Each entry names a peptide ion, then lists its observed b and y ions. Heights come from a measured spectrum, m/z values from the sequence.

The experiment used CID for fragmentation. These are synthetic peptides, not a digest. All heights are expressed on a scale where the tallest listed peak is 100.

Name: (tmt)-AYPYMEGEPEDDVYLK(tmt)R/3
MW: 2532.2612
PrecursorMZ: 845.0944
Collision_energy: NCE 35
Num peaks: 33
301.207 15 b1
404.766 2 y4^2+
454.300 39 y5^2+
464.271 24 b2
511.813 46 y6^2+
532.377 3 y2
561.323 2 b3
569.327 17 y7^2+
633.848 2 y8^2+
645.461 4 y3
682.375 100 y9^2+
724.387 17 b4
746.896 4 y10^2+
775.407 40 y11^2+
855.427 9 b5
905.448 9 y13^2+
907.593 8 y5
984.470 18 b6
986.980 6 y14^2+
1022.620 8 y6
1035.506 70 y15^2+
1041.491 6 b7
1117.038 18 y16^2+
1137.646 4 y7
1170.534 43 b8
1180.082 26 b16^2+
1266.689 1 y8
1363.742 15 y9
1396.629 3 b10
1511.656 11 b11
1549.806 3 y11
1626.683 11 b12
1678.849 1 y12

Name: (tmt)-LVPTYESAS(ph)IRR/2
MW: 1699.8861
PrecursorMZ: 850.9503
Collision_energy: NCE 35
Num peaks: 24
331.220 2 y2
343.254 49 b1
442.323 100 b2
444.304 8 y3
531.242 12 y8^2+
539.375 2 b3
581.766 12 y9^2+
611.302 5 y4
630.293 18 y10^2+
640.423 6 b4
679.827 8 y11^2+
682.340 3 y5
763.895 10 b11^2+
769.372 28 y6
898.414 5 y7
932.529 47 b6
1019.561 5 b7
1061.478 9 y8
1090.598 11 b8
1162.525 29 y9
1259.578 86 y10
1358.646 16 y11
1370.681 1 b10
1526.782 13 b11

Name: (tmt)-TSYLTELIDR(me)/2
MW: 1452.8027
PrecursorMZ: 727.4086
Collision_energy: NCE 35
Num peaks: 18
304.162 5 y2
330.190 2 y5^2+
331.218 19 b1
417.246 4 y3
418.250 19 b2
530.330 48 y4
581.313 36 b3
659.372 8 y5
694.397 37 b4
760.420 27 y6
795.445 23 b5
873.504 24 y7
924.488 81 b6
1036.567 19 y8
1037.572 67 b7
1123.599 37 y9
1150.656 23 b8
1265.683 100 b9

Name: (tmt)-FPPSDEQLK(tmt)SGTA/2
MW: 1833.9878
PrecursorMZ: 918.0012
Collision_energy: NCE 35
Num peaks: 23
377.239 23 b1
474.291 2 b2
571.344 3 b3
632.833 1 y10^2+
658.376 2 b4
681.359 5 y11^2+
692.414 5 y5
729.885 100 y12^2+
750.927 10 b9^2+
773.403 13 b5
794.443 6 b10^2+
805.498 3 y6
822.953 4 b11^2+
873.477 9 b12^2+
902.446 2 b6
933.557 3 y7
1030.504 1 b7
1062.599 15 y8
1143.588 2 b8
1177.626 2 y9
1264.658 4 y10
1361.711 7 y11
1458.764 49 y12

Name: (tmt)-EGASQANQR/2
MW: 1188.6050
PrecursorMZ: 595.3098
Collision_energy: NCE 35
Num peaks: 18
175.119 56 y1
303.178 25 y2
308.662 3 y5^2+
359.213 46 b1
387.696 3 y7^2+
416.234 21 b2
417.220 7 y3
487.271 100 b3
488.258 41 y4
574.303 89 b4
616.316 11 y5
702.362 57 b5
703.348 39 y6
773.399 54 b6
774.385 38 y7
831.407 77 y8
887.442 62 b7
1015.501 64 b8

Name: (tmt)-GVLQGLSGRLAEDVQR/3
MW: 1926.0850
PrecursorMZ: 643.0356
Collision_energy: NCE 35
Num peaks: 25
287.192 4 b1
303.178 1 y2
386.260 7 b2
402.246 49 y3
499.344 9 b3
517.273 13 y4
549.335 9 b9^2+
605.877 3 b10^2+
622.341 3 y11^2+
627.403 11 b4
646.315 1 y5
650.852 4 y12^2+
684.424 13 b5
705.917 16 b12^2+
714.881 7 y13^2+
717.353 11 y6
763.430 100 b13^2+
771.423 7 y14^2+
797.508 8 b6
812.965 20 b14^2+
820.958 4 y15^2+
830.437 12 y7
876.994 35 b15^2+
884.540 8 b7
941.562 1 b8

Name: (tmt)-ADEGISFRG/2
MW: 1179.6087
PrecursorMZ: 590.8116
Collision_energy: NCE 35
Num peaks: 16
232.140 2 y2
301.207 13 b1
379.209 3 y3
416.234 91 b2
440.712 4 y8^2+
466.241 12 y4
545.277 47 b3
553.296 93 b8^2+
579.325 11 y5
602.298 19 b4
636.346 50 y6
715.382 42 b5
765.389 100 y7
802.414 31 b6
880.416 15 y8
949.483 8 b7

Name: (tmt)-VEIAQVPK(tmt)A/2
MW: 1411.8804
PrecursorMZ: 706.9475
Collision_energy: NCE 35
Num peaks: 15
329.239 11 b1
386.250 5 y5^2+
447.313 3 y2
458.281 39 b2
544.366 100 y3
571.365 22 b3
642.402 21 b4
643.434 25 y4
662.424 39 b8^2+
770.461 47 b5
771.493 26 y5
842.530 29 y6
869.529 60 b6
955.614 16 y7
1084.656 16 y8

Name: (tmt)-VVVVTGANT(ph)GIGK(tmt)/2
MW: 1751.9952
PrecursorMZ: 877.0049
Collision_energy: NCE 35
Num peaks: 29
329.239 20 b1
376.276 87 y1
428.307 35 b2
433.297 47 y2
449.733 1 y6^2+
485.252 5 y7^2+
513.763 5 y8^2+
527.375 43 b3
546.381 11 y3
564.287 1 y9^2+
603.403 100 y4
613.821 19 y10^2+
626.444 51 b4
663.355 5 y11^2+
712.889 11 y12^2+
727.492 43 b5
784.513 27 b6
855.550 97 b7
898.460 6 y6
969.593 20 b8
1026.518 18 y8
1127.566 25 y9
1150.607 5 b9
1207.629 3 b10
1226.634 18 y10
1320.713 25 b11
1325.703 12 y11
1377.734 26 b12
1424.771 14 y12

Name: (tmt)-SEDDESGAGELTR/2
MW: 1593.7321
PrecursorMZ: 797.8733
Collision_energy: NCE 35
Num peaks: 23
317.202 8 b1
352.190 2 y7^2+
389.251 16 y3
446.245 11 b2
561.272 76 b3
575.315 4 y5
639.776 3 y12^2+
646.352 6 y6
676.299 100 b4
703.373 10 y7
790.405 35 y8
805.341 9 b5
892.373 10 b6
919.448 82 y9
949.395 7 b7
1020.432 17 b8
1034.475 68 y10
1077.453 7 b9
1149.502 19 y11
1206.496 28 b10
1278.544 6 y12
1319.580 11 b11
1420.628 10 b12

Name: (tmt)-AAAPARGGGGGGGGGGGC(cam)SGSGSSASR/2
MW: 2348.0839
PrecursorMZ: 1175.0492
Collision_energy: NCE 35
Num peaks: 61
372.244 84 b2
443.282 73 b3
507.252 7 y5
540.334 16 b4
564.274 3 y6
583.815 4 b13^2+
611.371 21 b5
612.326 12 b14^2+
620.752 3 y15^2+
640.836 4 b15^2+
651.306 9 y7
669.347 3 b16^2+
697.858 33 b17^2+
708.327 25 y8
734.795 6 y19^2+
767.473 31 b6
777.873 15 b18^2+
795.359 22 y9
821.389 19 b19^2+
824.494 19 b7
849.900 12 b20^2+
869.867 30 y22^2+
881.515 7 b8
893.416 19 b21^2+
905.386 4 y23^2+
921.927 19 b22^2+
938.537 27 b9
953.912 45 y24^2+
955.390 24 y10
965.443 12 b23^2+
989.431 58 y25^2+
995.558 42 b10
1008.959 42 b24^2+
1012.411 19 y11
1024.949 19 y26^2+
1044.477 39 b25^2+
1052.580 15 b11
1069.433 48 y12
1087.993 87 b26^2+
1109.601 36 b12
1126.454 63 y13
1183.476 6 y14
1223.644 9 b14
1240.497 21 y15
1280.666 22 b15
1297.519 13 y16
1337.687 19 b16
1354.540 28 y17
1394.709 15 b17
1411.562 24 y18
1468.583 9 y19
1525.604 30 y20
1554.739 15 b18
1582.626 100 y21
1641.771 9 b19
1698.793 3 b20
1785.825 13 b21
1842.846 9 b22
1906.817 4 y24
1929.878 3 b23
1977.854 3 y25

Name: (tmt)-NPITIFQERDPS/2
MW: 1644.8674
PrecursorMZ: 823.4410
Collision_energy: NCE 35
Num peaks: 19
344.213 11 b1
441.266 2 b2
474.231 3 y4
554.350 4 b3
603.273 1 y5
655.398 4 b4
664.880 8 b9^2+
722.393 100 b10^2+
731.332 2 y6
768.482 4 b5
770.920 3 b11^2+
878.400 5 y7
915.550 3 b6
991.484 3 y8
1043.609 2 b7
1092.532 6 y9
1172.651 4 b8
1205.616 1 y10
1302.669 21 y11

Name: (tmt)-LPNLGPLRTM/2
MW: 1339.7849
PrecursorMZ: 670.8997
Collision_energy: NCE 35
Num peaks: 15
343.254 33 b1
407.207 3 y3
499.776 2 y9^2+
520.291 1 y4
545.850 18 b8^2+
554.350 8 b3
596.374 7 b9^2+
617.344 4 y5
674.365 3 y6
724.456 12 b5
787.449 4 y7
821.508 1 b6
901.492 2 y8
934.592 5 b7
998.545 100 y9

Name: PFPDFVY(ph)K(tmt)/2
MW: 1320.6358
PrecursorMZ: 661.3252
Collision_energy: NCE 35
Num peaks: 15
245.128 4 b2
376.276 16 y1
433.225 8 y4^2+
457.208 4 b4
490.738 4 y5^2+
539.265 100 y6^2+
604.277 5 b5
612.799 14 y7^2+
619.305 22 y2
703.345 5 b6
718.374 11 y3
865.442 15 y4
946.375 8 b7
980.469 3 y5
1077.522 12 y6